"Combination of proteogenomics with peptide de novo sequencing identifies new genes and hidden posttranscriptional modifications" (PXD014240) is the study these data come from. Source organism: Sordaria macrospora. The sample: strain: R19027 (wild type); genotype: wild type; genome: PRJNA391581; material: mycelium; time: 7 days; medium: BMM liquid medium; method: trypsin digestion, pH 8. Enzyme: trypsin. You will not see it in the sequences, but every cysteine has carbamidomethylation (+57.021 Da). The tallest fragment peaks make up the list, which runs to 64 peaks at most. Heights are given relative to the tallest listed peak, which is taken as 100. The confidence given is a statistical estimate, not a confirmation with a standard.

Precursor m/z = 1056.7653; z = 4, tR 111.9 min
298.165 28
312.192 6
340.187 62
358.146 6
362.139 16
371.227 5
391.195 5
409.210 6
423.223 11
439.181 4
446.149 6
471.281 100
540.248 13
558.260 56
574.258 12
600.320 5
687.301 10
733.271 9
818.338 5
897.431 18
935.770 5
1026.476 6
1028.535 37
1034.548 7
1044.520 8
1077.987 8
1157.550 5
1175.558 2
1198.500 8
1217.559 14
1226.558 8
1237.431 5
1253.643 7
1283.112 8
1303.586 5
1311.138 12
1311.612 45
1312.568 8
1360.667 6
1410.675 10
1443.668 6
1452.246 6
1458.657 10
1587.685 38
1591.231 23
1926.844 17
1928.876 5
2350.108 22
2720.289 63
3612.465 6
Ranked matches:
1. TDGGDTWGVTHALFEKPDPEPVTLGVVTM[Oxidation]EPVTMEPLEI	0.80
2. TDGGDTWGVTHALFEKPDPEPVTLGVVTMEPVTM[Oxidation]EPLEI	0.05
These differ only in where the modification sits.
Protein: Uncharacterized protein (SMACR_04504, A0A8S9A058)
Protein's organism: Sordaria macrospora
Observed mass: 4223.032 Da
Peak identities (first sequence): 471.281 (y4), 2720.289 (b26), 340.187 (int. EPL), 558.260 (int. PVTME), 1311.612 (b13), 1587.685 (b15), 1028.535 (y9), 2350.108 (b22), 362.139 (int. TME), 1217.559 (b23-NH3^2+), 1311.138 (b25^2+), 423.223 (int. PEPV), 1458.657 (b14), 733.271 (b7), 1198.500 (b12), 1360.667 (b26^2+), 446.149 (b5), 600.320 (y5), 371.227 (int. VTLG), 439.181 (int. PDPE), 1175.558 (b22^2+)